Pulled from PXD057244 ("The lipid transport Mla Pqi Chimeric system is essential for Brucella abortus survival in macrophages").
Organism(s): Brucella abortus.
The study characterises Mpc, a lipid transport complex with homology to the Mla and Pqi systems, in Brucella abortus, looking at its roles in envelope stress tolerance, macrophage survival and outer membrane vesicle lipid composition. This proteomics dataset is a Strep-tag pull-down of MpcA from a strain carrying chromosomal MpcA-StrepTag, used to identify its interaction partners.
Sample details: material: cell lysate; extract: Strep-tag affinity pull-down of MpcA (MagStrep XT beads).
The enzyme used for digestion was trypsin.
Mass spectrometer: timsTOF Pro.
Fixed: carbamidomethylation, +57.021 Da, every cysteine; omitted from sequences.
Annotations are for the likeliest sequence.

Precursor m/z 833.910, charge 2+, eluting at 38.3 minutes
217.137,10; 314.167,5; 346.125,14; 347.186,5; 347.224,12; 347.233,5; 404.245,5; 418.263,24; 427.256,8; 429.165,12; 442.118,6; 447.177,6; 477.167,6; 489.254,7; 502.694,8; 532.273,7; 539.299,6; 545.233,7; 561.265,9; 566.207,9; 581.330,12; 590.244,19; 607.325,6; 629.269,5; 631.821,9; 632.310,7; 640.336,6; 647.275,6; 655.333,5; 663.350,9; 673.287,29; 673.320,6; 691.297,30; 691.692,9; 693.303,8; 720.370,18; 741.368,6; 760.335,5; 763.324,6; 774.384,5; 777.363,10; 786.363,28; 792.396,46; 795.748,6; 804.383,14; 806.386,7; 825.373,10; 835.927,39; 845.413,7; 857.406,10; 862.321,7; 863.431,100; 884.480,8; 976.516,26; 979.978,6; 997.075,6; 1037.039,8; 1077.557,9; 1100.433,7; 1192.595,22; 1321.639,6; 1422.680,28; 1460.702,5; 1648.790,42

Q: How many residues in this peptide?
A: 15 residues.

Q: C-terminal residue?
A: It is lysine (K).

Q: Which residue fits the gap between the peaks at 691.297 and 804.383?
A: A difference of 113.086 is observed; it matches leucine or isoleucine (L/I), residue mass 113.084.

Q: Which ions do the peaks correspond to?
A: y3 +SIK 347.233, y4 +A 418.263, y6 +NM 663.350, y7 +E 792.396, y8 +A 863.431, y9 +I 976.516, y10 +T 1077.557, y11 +D 1192.595, y12 +E 1321.639, y13 +T 1422.680, y14^2 +M 777.363, b5 590.244, b6 +T 691.297, b7 +I 804.383, y5-17 532.273, y7-18 774.384, y8-18 845.413, b6-18 673.287, b7-18 786.363, b8-18 857.406, a2 217.137, internal-TED 346.125, internal-MTED 477.167

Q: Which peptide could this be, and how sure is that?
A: LMTEDTIAENMASIK
Confidence: 0.99
Alternatives: -

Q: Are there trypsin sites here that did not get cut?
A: No.

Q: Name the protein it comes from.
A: Tyrosine--tRNA ligase (tyrS, Q57DI5), residues 93 to 107.

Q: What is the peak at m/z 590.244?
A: The peak at m/z 590.244 is the ion b5, which here means the first 5 residues (LMTED), charge 1+.